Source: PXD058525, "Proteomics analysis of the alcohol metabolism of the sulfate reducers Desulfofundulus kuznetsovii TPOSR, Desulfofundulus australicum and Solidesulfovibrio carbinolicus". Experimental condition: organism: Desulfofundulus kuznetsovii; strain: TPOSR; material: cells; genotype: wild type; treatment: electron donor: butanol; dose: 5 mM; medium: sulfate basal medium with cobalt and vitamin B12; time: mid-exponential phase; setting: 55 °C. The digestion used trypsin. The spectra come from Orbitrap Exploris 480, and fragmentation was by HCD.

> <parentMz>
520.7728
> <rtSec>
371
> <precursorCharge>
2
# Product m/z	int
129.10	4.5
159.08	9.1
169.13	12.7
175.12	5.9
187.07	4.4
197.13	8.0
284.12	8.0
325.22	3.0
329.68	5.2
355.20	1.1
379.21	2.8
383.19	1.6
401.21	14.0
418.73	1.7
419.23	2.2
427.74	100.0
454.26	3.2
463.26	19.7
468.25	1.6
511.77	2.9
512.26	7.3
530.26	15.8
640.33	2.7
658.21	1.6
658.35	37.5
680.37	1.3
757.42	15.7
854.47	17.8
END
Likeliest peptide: DAPVKEPER (0.99)
Mods: none | Chemical formula: C44H73N13O16 | Intensity explained: 98% | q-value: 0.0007 | From protein: Aldehyde:ferredoxin oxidoreductase (SAMN02745219_01163, A0A1M6EA57) | Position in protein: 211-219 | Stretches of unproven order: P7-E8
What each peak is:
  175.12 y1
  401.21 y3
  530.26 y4
  658.35 y5
  329.68 y5++
  757.42 y6
  379.21 y6++
  854.47 y7
  427.74 y7++
  463.26 y8++
  187.07 b2
  284.12 b3
  383.19 b4
  640.33 b6
  418.73 y7-H2O++
  419.23 y7-NH3++
  159.08 a2
  355.20 a4
  511.77 prec-H2O++
  512.26 prec-NH3++
  169.13 PV-CO internal
  197.13 PV internal
  325.22 PVK internal
  454.26 PVKE internal
  680.37 PVKEPE internal